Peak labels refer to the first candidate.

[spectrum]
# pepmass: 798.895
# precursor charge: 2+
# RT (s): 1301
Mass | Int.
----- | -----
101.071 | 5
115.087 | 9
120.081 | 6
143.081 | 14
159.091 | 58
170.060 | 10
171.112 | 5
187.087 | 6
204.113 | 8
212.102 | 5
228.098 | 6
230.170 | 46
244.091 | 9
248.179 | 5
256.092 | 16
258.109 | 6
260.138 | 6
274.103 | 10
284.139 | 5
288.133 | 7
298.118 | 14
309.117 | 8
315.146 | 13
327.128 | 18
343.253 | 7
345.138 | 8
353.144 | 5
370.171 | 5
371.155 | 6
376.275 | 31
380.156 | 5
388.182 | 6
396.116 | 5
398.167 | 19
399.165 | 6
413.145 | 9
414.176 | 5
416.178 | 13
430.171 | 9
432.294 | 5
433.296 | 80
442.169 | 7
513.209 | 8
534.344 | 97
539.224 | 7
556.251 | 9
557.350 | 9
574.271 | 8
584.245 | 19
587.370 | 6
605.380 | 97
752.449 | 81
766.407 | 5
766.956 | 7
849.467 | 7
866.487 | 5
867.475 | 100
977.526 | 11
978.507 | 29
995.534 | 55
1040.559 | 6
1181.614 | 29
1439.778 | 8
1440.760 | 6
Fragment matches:
376.275  y1 +K(tmt)
433.296  y2 +G
534.344  y3 +T
605.380  y4 +A
752.449  y5 +F
867.475  y6 +D
995.534  y7 +Q
1181.614  y8 +W
143.081  b2 +AA
258.109  b3 +D
416.178  b5 +GT
587.370  y4-18
849.467  y6-18
977.526  y7-18
978.507  y7-17
398.167  b5-18
584.245  b6-18
115.087  a2
388.182  a5
244.091  QD internal
256.092  DGT-18 internal
260.138  TW-28 internal
274.103  DGT internal
288.133  TW internal
315.146  WQ internal
345.138  ADGT internal
430.171  WQD internal
101.071  imm. Q
120.081  imm. F
159.091  imm. W
230.170  whole tag
Candidate: AADGTWQDFATGK(tmt)
Posterior probability: 99%
Could also be: none found
Elemental formula: C68[13C]4H106N17[15N]O23
Share of listed intensity explained: 80%
Bonds covered: 10 of 12
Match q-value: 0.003
From protein: Transthyretin (TTR, P27731)
Protein's organism: Gallus gallus
Order taken from the database: G4-T5

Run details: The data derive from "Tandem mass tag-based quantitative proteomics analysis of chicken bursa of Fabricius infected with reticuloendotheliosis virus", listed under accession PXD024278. Sampled organism(s): Gallus gallus. Protein digestion was performed with trypsin. MS instrument: Q Exactive Plus | fragmentation: HCD.